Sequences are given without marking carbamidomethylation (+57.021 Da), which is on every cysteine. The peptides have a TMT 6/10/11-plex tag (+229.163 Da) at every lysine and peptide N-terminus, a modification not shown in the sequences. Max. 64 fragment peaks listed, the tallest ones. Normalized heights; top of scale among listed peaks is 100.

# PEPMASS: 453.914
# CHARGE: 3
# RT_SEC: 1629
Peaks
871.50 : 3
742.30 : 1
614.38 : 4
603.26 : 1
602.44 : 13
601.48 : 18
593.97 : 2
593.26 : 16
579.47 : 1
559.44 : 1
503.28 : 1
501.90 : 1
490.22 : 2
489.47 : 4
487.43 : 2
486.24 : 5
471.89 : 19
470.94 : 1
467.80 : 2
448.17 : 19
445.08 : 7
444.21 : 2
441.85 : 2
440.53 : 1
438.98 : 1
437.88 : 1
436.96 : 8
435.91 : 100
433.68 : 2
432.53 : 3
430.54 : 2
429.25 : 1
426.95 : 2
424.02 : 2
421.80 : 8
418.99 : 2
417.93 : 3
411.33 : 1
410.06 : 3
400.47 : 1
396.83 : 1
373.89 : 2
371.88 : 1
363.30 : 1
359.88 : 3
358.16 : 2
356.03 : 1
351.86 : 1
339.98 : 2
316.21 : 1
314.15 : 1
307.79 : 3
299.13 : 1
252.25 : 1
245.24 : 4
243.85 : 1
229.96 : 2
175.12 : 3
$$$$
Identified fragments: {"435.91": "b5++", "448.17": "prec-H2O+++", "593.26": "b8++", "486.24": "b2", "245.24": "y4++", "614.38": "b3", "871.50": "b5", "175.12": "y1", "373.89": "y6++", "487.43": "b2 13C"}
Putative IDs:
* QQQQESARR: confident, 99%
Modified residues: only the fixed ones
Chemical formula: C51[13C]4H95N20[15N]O19
Calculated mass: 1358.7218 Da
Bonds covered: 4 of 8
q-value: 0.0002
Order taken from the database: Q1-Q2, Q4-E5, S6-R8

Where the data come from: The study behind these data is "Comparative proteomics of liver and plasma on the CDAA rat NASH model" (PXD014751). The sample analysed here came from Rattus norvegicus. Recorded for this sample: strain: Han Wistar (RjHan:WI); time: 12 weeks on diet; diet: CDAA and CSAA animals mixed in one TMT plex. Proteins were cut into peptides with trypsin. The instrument was Orbitrap Fusion Lumos, and the fragmentation method was CID. Fragment tolerance: 0.5 m/z.